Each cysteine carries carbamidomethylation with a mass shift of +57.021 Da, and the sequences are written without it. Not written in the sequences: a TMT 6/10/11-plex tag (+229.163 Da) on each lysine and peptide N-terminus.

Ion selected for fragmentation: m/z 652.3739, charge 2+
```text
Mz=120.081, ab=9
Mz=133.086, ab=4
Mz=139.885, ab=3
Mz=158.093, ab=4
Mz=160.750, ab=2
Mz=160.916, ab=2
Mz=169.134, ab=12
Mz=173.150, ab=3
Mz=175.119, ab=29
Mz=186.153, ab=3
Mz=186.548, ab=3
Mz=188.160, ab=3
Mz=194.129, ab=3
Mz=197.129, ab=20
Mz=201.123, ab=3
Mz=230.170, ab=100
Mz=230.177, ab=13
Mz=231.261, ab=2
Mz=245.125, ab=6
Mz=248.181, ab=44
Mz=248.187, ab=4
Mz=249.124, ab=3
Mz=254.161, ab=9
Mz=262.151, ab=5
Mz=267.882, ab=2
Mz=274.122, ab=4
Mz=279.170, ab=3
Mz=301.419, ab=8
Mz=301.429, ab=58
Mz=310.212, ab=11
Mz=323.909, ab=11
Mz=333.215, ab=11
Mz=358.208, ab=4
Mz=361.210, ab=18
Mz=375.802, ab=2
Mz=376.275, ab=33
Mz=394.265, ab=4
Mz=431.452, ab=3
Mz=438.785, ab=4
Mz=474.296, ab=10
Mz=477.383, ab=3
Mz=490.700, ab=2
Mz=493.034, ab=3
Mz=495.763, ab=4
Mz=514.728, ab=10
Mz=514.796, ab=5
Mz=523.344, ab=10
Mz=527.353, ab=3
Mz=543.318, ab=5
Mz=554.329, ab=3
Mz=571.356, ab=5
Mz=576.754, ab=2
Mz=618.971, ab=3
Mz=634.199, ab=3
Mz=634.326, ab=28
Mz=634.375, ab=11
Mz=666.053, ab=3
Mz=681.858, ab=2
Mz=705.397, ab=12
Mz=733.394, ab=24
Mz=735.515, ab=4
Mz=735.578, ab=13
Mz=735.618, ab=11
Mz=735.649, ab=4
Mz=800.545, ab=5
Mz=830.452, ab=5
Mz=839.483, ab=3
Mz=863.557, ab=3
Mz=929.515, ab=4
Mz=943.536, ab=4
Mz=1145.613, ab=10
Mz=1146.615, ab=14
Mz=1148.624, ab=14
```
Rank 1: MLCVPVISR
Match probability: 99%
Modified residues: only the fixed ones | Elemental formula: C54[13C]4H103N14[15N]O14S2 | Mass error: -1.7 ppm | Intensity explained: 40% | Cleavages seen: 8 of 8 | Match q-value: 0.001 | Neutral mass: 1302.733 Da | Termini: one end was not made by the enzyme | Order not fixed by the main ion series: none
Assigned peaks: 175.119 (y1) | 262.151 (y2) | 571.356 (y5) | 943.536 (y8) | 361.210 (b1) | 474.296 (b2) | 634.326 (b3) | 733.394 (b4) | 830.452 (b5) | 929.515 (b6) | 158.093 (y1-NH3) | 245.125 (y2-NH3) | 358.208 (y3-NH3) | 554.329 (y5-NH3) | 333.215 (a1) | 705.397 (a4) | 310.212 (int. PVI) | 230.170 (tag ion)

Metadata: This sample is of Mus musculus origin. Sample details: run type: fraction series; material: hippocampus; time: 12 months of age; extract: RIPA-insoluble fraction (8 M urea, 2% SDS); tmt mix: wild type and N40K transgenic; fraction: 30. The protease used was trypsin. Note that the data were acquired on Q Exactive HF with HCD fragmentation.